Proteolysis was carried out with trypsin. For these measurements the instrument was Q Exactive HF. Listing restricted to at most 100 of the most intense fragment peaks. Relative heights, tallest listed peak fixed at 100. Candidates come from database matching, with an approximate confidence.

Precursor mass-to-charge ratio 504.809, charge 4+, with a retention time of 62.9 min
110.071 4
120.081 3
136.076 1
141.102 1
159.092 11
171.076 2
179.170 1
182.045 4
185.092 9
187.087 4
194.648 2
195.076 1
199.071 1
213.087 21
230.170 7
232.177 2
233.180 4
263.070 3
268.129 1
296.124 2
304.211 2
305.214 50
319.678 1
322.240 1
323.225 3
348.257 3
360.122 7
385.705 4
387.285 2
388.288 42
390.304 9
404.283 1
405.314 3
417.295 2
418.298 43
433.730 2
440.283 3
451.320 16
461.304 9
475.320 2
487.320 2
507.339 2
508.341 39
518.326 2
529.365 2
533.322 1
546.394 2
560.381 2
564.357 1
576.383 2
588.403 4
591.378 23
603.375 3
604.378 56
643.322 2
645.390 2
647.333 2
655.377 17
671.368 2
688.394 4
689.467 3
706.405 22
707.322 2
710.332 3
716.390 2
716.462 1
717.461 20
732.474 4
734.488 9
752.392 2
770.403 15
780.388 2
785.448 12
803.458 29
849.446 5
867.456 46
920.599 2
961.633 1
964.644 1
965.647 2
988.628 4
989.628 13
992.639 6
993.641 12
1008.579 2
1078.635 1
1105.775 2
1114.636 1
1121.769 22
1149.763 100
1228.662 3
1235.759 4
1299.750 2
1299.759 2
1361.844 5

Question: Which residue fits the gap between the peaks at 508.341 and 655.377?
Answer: The gap comes to 147.036. The residue that fits is methionine (M) with oxidation, residue mass 147.035.

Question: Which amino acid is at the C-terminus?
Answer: Lysine, symbol K.

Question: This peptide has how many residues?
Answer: 9 amino acid residues.

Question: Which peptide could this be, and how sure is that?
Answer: [TMTpro]-LWLK[TMTpro]PDM[Oxidation]GK[TMTpro]
ID confidence: almost certain, 99%

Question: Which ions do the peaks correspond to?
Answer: 451.32 [y1]; 508.34 [y2]; 655.38 [y3]; 770.40 [y4]; 385.71 [y4++]; 867.46 [y5]; 1299.76 [y6]; 418.30 [b1]; 604.38 [b2]; 717.46 [b3]; 1149.76 [b4]; 1361.84 [b6]; 591.38 [y3-CH4SO]; 319.68 [y3-NH3++]; 706.41 [y4-CH4SO]; 752.39 [y4-H2O]; 803.46 [y5-CH4SO]; 849.45 [y5-H2O]; 1235.76 [y6-CH4SO]; 390.30 [a1]; 576.38 [a2]; 689.47 [a3]; 1121.77 [a4]; 185.09 [internal PD-CO]; 213.09 [internal PD]; 263.07 [internal DM[Oxidation]]; 360.12 [internal PDM[Oxidation]]; 546.39 [internal LK[TMTpro]]; 645.39 [internal K[TMTpro]PD]; 732.47 [internal WLK[TMTpro]]; 159.09 [Imm-W]; 305.21 [cleaved tag]

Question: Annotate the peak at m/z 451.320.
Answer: The signal at m/z 451.320 is annotated y1: the last residue (K), charge 1+.